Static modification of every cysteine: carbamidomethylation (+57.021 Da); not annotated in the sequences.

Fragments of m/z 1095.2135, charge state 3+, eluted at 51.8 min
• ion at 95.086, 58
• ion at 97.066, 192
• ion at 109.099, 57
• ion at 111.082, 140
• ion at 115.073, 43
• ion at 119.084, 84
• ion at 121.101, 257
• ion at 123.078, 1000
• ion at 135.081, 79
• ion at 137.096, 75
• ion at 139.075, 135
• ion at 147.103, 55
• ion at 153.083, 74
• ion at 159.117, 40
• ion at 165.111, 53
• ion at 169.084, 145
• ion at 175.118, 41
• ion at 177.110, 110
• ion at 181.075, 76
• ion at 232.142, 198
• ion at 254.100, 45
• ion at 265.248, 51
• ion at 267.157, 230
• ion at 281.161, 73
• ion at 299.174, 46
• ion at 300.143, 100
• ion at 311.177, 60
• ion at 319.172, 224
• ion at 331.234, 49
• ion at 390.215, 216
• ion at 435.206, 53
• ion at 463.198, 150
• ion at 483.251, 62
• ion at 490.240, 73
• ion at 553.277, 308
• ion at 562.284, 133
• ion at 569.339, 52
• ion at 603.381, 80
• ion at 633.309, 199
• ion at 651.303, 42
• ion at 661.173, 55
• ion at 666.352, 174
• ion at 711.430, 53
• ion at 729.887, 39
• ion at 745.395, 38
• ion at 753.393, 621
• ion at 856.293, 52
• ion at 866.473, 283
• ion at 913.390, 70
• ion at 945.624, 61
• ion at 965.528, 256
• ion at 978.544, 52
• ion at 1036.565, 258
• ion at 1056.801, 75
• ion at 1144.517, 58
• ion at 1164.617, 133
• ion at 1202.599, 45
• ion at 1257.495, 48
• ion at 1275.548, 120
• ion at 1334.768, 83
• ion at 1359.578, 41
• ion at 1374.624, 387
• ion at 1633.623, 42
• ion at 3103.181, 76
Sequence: M(+15.99)TQIM(+15.99)FETFNVPAMYVAIQAVLSLYASGR
Certainty: almost certain, 99%
Next best: n/a
Precursor error: +1.8 ppm
Matched intensity: 44%
Cleavages seen: 15 of 28
Residues whose order the peaks leave open: M1-I4, M5-E7, T8-N10, P12-I18
Matched peaks: y_1 at 175.118; y_2 at 232.142; internal QAV at 299.174; y_3 at 319.172; y_4 at 390.215; b_4 at 490.240; y_5 at 553.277; internal PAMYVA at 633.309; y_6 at 666.352; y_7 at 753.393; y_8 at 866.473; b_7 at 913.390; y_9 at 965.528; y_10 at 1036.565; y_11 at 1164.617; b_10 at 1275.548; b_11 at 1374.624

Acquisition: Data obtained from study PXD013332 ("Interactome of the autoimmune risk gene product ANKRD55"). Source organism: Homo sapiens. Experimental condition: strain: HEK293; material: cells; genotype: overexpression of FLAG-ANKRD55 isoform 001; extract: total protein extract, FLAG immunoprecipitate; method: nanoLC-MS/MS, LTQ Orbitrap XL, DDA CID. Proteolysis: trypsin. Peptide fragmentation: CID.